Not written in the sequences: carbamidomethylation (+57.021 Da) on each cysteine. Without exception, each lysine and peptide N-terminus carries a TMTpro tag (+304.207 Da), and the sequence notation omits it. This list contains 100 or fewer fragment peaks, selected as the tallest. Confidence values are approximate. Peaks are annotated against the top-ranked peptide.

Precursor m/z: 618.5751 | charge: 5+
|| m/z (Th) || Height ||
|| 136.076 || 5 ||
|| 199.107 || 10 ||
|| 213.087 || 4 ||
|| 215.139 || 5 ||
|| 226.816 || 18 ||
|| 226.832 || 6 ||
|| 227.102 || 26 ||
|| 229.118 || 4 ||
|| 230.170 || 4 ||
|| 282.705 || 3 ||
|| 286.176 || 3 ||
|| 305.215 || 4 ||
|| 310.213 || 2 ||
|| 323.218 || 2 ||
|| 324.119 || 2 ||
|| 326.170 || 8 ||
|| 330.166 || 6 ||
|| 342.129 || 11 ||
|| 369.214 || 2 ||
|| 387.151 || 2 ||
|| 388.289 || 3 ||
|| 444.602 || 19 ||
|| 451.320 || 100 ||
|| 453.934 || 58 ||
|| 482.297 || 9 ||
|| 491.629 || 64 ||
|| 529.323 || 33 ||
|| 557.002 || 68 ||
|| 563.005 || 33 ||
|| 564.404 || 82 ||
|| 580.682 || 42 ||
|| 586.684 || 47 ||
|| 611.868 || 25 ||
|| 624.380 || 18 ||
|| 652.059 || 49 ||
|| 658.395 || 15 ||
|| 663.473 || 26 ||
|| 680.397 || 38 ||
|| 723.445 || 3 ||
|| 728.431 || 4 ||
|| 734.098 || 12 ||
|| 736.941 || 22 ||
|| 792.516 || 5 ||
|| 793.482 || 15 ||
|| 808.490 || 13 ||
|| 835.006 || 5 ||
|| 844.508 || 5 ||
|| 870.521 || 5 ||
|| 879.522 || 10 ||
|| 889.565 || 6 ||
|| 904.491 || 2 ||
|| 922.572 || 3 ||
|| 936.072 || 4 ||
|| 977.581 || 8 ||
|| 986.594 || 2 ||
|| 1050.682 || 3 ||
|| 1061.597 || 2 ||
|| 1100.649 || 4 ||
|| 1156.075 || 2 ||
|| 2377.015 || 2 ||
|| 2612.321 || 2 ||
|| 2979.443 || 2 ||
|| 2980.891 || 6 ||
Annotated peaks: {"y1 +K": 451.320, "y2 +L": 564.404, "y2^2+": 282.705, "y3 +V": 663.473, "y4 +E": 792.516, "y5 +P": 889.565, "b4": 1050.682, "b6^2+ +GD": 611.868, "b7^2+ +H": 680.397, "b7^3+": 453.934, "b8^2+ +L": 736.941, "b8^3+": 491.629, "b9^2+ +I": 793.482, "b9^3+": 529.323, "b10^3+ +T": 563.005, "b11^2+ +A": 879.522, "b11^3+": 586.684, "b12^2+ +L": 936.072, "b12^3+": 624.380, "b13^2+ +T": 986.594, "b15^2+ +ID": 1100.649, "b15^3+": 734.098, "b8-17^2+": 728.431, "b10-18^2+": 835.006, "b11-18^2+": 870.521, "b13-18^2+": 977.581, "int(PE-28)": 199.107, "int(DP)": 213.087, "int(IT)": 215.139, "int(PE)": 227.102, "int(ID)": 229.118, "int(ITA)": 286.176, "int(DPE-18)": 324.119, "int(IDP)": 326.170, "int(TID)": 330.166, "int(DPE)": 342.129, "int(VN[Deamidated]GD)": 387.151, "intact tag": 305.215}
Assignment: VKVN[Deamidated]GDHLITALTIDPEVLK
Probability: 0.95
Modified residues: deamidation on N4
Formula: C122[13C]21H241N27[15N]6O40
Matched intensity: 72%
Bonds covered: 14 of 19
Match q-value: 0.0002
Protein: Nucleoid-associated protein Bd3732 (Bd3732, Q6MH31)
Residues whose order the peaks leave open: V1-N4, G5-D6, I14-D15

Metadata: Cleaved with trypsin. Mass spectrometer: Orbitrap Fusion Lumos.